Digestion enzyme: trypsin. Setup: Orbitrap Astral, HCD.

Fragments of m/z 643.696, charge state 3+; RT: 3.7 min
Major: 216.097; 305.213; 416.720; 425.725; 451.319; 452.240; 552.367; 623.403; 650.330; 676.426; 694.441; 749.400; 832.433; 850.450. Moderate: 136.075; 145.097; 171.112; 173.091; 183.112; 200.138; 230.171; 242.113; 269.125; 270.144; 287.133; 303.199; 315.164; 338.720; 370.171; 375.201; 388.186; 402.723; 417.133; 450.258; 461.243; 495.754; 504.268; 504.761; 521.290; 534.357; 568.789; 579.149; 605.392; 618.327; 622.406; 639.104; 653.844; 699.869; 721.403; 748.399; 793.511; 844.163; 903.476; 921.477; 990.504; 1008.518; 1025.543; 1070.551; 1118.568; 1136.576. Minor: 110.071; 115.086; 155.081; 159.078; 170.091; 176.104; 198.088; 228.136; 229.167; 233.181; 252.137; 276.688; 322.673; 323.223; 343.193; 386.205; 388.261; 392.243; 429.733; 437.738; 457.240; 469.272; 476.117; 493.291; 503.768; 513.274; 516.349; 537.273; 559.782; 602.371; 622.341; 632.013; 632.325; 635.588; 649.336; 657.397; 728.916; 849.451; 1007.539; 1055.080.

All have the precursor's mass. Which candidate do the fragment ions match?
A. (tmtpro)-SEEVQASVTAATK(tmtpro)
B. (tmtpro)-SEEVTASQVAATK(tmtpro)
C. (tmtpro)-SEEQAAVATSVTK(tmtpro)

(B)
Looking at matched b and y ions, we get 9 for A, 14 for B and 6 for C.

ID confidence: very strong
Peak labels:
| m/z | ion |
|---|---|
| 451.319 | y_1 |
| 552.367 | y_2 |
| 276.688 | y_2++ |
| 623.403 | y_3 |
| 694.441 | y_4 |
| 793.511 | y_5 |
| 392.243 | b_1 |
| 521.290 | b_2 |
| 650.330 | b_3 |
| 749.400 | b_4 |
| 850.450 | b_5 |
| 921.477 | b_6 |
| 1008.518 | b_7 |
| 1136.576 | b_8 |
| 534.357 | y_2-H2O |
| 605.392 | y_3-H2O |
| 303.199 | y_3-H2O++ |
| 676.426 | y_4-H2O |
| 338.720 | y_4-H2O++ |
| 632.325 | b_3-H2O |
| 832.433 | b_5-H2O |
| 903.476 | b_6-H2O |
| 990.504 | b_7-H2O |
| 1118.568 | b_8-H2O |
| 493.291 | a_2 |
| 622.341 | a_3 |
| 721.403 | a_4 |
| 145.097 | int TA-CO |
| 155.081 | int TA-H2O |
| 159.078 | int AS |
| 171.112 | int VA |
| 173.091 | int TA |
| 198.088 | int SQ-H2O |
| 200.138 | int QV-CO |
| 216.097 | int SQ |
| 228.136 | int QV |
| 269.125 | int ASQ-H2O |
| 287.133 | int ASQ |
| 315.164 | int SQV |
| 386.205 | int ASQV |
| 305.213 | cleaved tag |